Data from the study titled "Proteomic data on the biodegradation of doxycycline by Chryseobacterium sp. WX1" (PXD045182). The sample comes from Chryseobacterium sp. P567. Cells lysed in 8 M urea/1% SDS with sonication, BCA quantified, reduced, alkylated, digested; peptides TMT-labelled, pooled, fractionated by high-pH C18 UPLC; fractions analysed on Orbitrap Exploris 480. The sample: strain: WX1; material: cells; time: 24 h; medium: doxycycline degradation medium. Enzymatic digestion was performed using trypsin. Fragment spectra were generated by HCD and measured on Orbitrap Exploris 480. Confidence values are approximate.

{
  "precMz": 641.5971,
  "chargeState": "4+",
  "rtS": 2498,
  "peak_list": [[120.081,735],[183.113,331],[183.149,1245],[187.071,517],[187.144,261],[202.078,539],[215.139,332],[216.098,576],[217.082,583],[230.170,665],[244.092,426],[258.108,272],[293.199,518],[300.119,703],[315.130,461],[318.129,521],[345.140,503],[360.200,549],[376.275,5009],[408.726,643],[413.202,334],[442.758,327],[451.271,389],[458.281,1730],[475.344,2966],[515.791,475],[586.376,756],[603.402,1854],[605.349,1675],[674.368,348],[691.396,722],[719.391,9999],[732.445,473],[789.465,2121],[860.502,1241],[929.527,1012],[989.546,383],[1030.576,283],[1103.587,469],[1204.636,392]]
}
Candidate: [+229.1629]-LDFNPITDTLTNEAGEQVK[+229.1629] 0.99
Molecular formula: C107[13C]8H185N25[15N]2O38; Matched intensity: 87%; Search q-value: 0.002
Peak labels:
376.275 y1
475.344 y2
603.402 y3
732.445 y4
789.465 y5
860.502 y6
989.546 y7
1103.587 y8
1204.636 y9
458.281 b2
605.349 b3
719.391 b4
929.527 b6
1030.576 b7
586.376 y3-NH3
691.396 a4
187.071 internal GE
187.144 internal IT-CO
215.139 internal IT
216.098 internal TN
217.082 internal TD
244.092 internal NE
258.108 internal EQ
300.119 internal TDT-H2O
315.130 internal NEA
318.129 internal TDT
345.140 internal TNE
120.081 Imm-F
230.170 cleaved tag